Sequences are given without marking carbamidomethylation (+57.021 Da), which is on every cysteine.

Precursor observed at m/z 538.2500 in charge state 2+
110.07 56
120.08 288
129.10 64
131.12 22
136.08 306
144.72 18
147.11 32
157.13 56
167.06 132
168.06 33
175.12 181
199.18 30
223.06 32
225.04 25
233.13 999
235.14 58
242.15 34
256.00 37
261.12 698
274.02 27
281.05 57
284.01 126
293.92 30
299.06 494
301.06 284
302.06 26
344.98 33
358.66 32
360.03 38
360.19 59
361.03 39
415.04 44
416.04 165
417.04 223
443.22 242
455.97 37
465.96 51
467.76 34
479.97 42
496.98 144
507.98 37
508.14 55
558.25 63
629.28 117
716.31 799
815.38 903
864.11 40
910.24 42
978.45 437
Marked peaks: 110.07 [H immonium] | 136.08 [Y immonium] | 175.12 [y1+] | 233.13 [a2+] | 261.12 [b2+] | 358.66 [y6++] | 360.19 [b3+] | 443.22 [y3+] | 558.25 [y4+] | 629.28 [y5+] | 716.31 [y6+] | 815.38 [y7+] | 978.45 [y8+]
Sequence: PYVSADMHR - very likely, 90%
Modifications: none
Monoisotopic mass: 1074.4917 Da
Precursor error: -5.8 ppm
Species: Homo sapiens
Neutral mass: 1074.485 Da

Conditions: In terms of species, the sample is from Homo sapiens. The peptide ions were fragmented by HCD.